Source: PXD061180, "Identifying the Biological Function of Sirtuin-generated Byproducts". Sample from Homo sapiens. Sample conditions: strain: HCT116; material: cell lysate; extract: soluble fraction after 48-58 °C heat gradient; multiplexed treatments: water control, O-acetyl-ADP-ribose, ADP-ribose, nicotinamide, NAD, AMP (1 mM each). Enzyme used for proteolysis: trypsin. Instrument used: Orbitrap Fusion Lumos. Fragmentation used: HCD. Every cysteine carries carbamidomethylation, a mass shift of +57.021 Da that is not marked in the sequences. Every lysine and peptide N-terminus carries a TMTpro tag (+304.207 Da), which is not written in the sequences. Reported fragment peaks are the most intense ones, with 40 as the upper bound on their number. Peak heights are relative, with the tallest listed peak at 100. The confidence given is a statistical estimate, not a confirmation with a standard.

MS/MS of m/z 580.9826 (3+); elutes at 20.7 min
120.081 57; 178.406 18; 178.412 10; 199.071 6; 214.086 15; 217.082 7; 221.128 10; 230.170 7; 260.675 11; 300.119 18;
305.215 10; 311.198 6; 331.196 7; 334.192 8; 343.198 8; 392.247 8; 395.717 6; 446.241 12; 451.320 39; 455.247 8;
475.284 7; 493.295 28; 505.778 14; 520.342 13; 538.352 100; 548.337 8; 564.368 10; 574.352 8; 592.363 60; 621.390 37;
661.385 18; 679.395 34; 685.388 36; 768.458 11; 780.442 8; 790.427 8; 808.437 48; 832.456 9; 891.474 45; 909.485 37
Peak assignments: 120.081 is F immonium, 199.071 is internal SE-H2O, 217.082 is internal SE, 260.675 is y2-H2O++, 305.215 is tag ion, 311.198 is y3-CH4SO++, 334.192 is y3-H2O++, 343.198 is y3++, 392.247 is b1+, 451.320 is y1+, 475.284 is b2-H2O+, 493.295 is b2+, 520.342 is y2-H2O+, 538.352 is y2+, 564.368 is a3+, 574.352 is b3-H2O+, 592.363 is b3+, 621.390 is y3-CH4SO+, 661.385 is b4-H2O+, 679.395 is b4+, 685.388 is y3+, 768.458 is y4-CH4SO+, 780.442 is a5+, 790.427 is b5-H2O+, 808.437 is b5+, 832.456 is y4+, 891.474 is b6-H2O+, 909.485 is b6+
Possible identities:
1) STVSETFM[+15.9949]SK (near certain)
Chemical formula: C63[13C]14H127N13[15N]4O25S | Calculated mass: 1739.9261 Da | Precursor mass error: -0.1 ppm | Explained intensity: 84%